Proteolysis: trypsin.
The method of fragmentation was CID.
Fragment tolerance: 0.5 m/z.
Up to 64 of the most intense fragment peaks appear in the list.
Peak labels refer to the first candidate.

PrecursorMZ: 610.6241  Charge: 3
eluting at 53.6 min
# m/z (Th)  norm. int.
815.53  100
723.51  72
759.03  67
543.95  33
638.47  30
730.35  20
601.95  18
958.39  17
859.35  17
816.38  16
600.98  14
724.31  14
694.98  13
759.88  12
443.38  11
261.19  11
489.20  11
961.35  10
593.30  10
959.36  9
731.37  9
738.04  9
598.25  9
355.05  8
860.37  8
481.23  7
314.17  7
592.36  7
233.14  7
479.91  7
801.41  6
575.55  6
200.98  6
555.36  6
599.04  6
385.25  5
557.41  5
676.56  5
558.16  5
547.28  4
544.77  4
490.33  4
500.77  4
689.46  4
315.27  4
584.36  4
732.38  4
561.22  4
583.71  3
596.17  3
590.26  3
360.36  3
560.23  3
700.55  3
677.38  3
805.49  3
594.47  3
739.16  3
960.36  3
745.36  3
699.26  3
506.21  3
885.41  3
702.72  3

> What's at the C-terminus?
K = lysine.

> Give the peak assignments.
885.41 y8
638.47 y11^2+ +C(+57.02)DD
694.98 y12^2+ +I
723.51 y13^2+ +G
759.03 y14^2+ +A
815.53 y15^2+ +L
543.95 y15^3+
314.17 b3 +AEL
385.25 b4 +A
443.38 y4 or y8^2+

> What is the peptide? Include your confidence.
AELAGIC(+57.02)DDPSEEKPAK
Certainty: 99%
Other possibilities: nothing close

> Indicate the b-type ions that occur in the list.
b3 and b4.